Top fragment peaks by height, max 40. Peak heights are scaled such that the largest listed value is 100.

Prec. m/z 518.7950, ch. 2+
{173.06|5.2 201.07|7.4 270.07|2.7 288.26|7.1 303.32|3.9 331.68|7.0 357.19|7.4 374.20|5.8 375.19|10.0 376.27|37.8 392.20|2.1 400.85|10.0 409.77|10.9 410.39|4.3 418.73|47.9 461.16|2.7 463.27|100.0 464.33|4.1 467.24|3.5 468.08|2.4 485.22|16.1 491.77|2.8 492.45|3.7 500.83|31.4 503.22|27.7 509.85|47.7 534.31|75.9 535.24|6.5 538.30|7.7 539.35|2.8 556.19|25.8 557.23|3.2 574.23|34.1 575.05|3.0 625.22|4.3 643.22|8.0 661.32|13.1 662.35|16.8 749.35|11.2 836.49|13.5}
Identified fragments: 463.27: y2; 534.31: y3; 418.73: y6 2+; 509.85: parent-H2O 2+; 376.27: y1; 574.23: b6; 503.22: b5; 556.19: b6-H2O; 662.35: y4; 485.22: b5-H2O; 836.49: y6; 661.32: b7; 749.35: y5; 409.77: y6-H2O 2+; 375.19: b4; 643.22: b7-H2O; 201.07: b2; 357.19: b4-H2O; 288.26: b3; 331.68: y4 2+; 535.24: y3 isotope; 173.06: a2; 464.33: y2 isotope; 575.05: b6 isotope; 270.07: b3-H2O
Candidate sequences:
1) SLSSQASK[TMT6plex] (0.99)
Modified residues: a TMT 6/10/11-plex tag on K8; Elemental formula: C40[13C]4H78N11[15N]O16; Explained intensity: 86%; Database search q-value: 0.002; Stretches of unproven order: S1-L2

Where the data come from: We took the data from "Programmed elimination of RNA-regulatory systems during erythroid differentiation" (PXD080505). Species listed for the study: Homo sapiens and Mus musculus. Sample conditions: material: sorted blood reticulocytes; method: TMT multiplexed, SPS-MS3 with FAIMS; fraction: BPRP fraction 07. The digesting enzyme was trypsin. The fragmentation method was CID. Expect fragment mass errors of up to 0.5 m/z.